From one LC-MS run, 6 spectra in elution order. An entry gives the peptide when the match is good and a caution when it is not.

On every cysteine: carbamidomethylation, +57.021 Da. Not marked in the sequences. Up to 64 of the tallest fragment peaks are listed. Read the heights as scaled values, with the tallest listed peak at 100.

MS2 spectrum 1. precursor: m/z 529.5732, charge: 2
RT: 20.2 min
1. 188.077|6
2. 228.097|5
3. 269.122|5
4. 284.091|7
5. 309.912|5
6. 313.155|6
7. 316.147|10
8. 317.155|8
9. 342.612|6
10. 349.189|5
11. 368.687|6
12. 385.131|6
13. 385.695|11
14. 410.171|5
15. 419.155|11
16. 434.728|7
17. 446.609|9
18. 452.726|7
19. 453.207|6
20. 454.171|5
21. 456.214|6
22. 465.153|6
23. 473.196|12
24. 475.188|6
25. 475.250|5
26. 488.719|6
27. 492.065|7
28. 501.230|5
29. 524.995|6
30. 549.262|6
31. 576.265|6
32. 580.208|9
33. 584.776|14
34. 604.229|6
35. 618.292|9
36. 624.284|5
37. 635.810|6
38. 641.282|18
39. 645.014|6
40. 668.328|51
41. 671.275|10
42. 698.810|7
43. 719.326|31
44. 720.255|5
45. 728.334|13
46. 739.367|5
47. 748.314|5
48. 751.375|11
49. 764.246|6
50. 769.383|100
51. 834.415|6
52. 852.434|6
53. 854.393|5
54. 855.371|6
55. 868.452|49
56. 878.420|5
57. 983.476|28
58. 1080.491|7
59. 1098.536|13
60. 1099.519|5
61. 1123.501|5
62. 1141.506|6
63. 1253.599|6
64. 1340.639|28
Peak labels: -
Sequences that fit: no reliable match

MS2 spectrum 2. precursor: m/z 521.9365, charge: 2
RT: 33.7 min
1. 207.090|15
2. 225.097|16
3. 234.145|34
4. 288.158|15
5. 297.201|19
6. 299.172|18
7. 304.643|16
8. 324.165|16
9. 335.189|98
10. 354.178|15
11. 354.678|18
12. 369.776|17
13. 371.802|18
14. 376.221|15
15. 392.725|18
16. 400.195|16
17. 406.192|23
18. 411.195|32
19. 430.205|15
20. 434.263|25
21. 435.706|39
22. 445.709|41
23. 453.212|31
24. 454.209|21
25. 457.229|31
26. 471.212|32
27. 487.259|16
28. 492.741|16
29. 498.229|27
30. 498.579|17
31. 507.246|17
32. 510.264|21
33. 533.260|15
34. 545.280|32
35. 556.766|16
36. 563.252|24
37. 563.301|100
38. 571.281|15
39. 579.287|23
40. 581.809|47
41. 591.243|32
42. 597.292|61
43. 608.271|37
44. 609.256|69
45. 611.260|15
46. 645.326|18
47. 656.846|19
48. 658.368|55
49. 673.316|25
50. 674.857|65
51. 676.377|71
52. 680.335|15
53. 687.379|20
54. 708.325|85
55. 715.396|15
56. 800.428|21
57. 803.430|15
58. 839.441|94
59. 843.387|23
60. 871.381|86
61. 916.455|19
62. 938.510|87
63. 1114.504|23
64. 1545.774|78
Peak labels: -
Sequences that fit: unidentified

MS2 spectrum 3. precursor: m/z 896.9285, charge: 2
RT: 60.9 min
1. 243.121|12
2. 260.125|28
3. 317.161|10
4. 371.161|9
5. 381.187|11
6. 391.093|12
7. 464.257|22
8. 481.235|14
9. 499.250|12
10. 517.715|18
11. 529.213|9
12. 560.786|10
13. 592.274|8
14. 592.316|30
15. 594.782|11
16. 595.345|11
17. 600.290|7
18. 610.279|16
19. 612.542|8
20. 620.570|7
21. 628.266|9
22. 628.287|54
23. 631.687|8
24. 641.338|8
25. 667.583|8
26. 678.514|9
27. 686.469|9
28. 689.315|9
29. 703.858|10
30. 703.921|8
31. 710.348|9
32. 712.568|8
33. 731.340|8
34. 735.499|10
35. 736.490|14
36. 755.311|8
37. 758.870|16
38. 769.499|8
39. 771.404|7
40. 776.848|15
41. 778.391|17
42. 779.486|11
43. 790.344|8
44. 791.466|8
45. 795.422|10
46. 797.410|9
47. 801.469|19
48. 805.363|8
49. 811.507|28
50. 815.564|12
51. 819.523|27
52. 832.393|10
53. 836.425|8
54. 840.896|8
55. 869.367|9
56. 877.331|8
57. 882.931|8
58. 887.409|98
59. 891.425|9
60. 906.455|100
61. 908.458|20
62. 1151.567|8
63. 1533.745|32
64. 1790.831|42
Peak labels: -
Sequences that fit: not identified

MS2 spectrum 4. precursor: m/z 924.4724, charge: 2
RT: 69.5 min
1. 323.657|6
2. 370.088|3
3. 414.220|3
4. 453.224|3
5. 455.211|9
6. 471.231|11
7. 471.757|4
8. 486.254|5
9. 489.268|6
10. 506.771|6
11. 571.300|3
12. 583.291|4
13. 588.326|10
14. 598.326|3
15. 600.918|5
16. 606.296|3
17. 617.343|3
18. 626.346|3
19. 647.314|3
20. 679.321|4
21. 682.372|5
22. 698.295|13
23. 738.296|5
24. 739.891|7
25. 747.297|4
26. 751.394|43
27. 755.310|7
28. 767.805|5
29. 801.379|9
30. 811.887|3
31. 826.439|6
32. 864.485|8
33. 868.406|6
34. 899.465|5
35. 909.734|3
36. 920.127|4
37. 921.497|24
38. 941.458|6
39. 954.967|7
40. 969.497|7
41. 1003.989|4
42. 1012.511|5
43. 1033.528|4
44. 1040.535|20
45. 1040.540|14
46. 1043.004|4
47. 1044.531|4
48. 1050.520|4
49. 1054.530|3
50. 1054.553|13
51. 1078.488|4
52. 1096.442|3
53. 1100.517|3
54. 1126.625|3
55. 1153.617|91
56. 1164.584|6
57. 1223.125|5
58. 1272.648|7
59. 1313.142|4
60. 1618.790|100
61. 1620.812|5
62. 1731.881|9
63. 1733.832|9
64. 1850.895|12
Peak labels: -
Sequences that fit: no reliable match

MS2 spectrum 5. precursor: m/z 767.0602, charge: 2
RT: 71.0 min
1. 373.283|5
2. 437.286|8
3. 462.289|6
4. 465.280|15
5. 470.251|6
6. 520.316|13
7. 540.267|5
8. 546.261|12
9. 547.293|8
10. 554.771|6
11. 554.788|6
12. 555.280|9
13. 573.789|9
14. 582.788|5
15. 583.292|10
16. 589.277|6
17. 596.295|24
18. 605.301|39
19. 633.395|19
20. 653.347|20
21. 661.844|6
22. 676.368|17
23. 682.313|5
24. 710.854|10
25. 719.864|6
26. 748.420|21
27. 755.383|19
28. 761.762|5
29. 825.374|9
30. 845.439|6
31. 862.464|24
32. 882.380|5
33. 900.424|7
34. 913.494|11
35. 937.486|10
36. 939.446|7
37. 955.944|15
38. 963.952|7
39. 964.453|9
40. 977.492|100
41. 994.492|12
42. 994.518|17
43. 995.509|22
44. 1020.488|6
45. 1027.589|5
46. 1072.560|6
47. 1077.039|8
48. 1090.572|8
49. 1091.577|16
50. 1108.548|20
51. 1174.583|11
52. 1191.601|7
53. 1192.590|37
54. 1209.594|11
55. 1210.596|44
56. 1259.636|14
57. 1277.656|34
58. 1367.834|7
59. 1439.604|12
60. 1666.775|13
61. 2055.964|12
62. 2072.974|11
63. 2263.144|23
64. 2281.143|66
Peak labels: -
Sequences that fit: not identified
Some peaks fit a peptide that may have been co-isolated: IITHPNFNGNTLDNDIM(+15.99)LIK (3+), giving y3+ at 373.283, b4+ at 465.280, y4+ at 520.316, b8+ at 937.486, y8+ at 977.492, b10+ at 1108.548, b11+ at 1209.594, b15+ at 1666.775

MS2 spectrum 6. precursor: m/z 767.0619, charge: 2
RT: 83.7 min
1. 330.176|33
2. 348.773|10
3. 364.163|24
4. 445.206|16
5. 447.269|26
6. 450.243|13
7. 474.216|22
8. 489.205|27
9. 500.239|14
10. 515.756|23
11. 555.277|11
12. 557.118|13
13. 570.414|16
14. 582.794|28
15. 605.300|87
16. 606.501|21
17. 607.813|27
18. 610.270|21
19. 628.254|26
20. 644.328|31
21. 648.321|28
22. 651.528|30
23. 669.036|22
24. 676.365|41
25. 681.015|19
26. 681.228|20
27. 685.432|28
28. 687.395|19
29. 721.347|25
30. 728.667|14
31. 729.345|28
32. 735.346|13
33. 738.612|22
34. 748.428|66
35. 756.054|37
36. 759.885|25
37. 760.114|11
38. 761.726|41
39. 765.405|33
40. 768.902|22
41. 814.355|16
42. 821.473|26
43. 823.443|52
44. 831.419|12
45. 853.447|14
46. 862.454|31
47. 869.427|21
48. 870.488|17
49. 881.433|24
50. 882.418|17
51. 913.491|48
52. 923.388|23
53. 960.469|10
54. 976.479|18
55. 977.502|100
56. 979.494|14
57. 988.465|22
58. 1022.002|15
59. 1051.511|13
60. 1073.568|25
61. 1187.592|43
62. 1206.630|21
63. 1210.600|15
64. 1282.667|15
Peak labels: -
Sequences that fit: none found

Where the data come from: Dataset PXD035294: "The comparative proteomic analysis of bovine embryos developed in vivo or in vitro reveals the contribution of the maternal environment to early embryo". The sample was obtained from Bos taurus. The study compares the proteome of bovine embryos developed in vivo (recovered from superovulated, inseminated donors) with embryos produced in vitro, to assess the maternal contribution to early development. Pools of 4 grade-1 embryos at five stages (4-6 cell, 8-12 cell, morula, compact morula, blastocyst) were analysed by label-free quantitative nanoLC-MS/MS, with 3-4 pools per origin and stage. The proteins were cleaved with trypsin. Acquisition was done on timsTOF.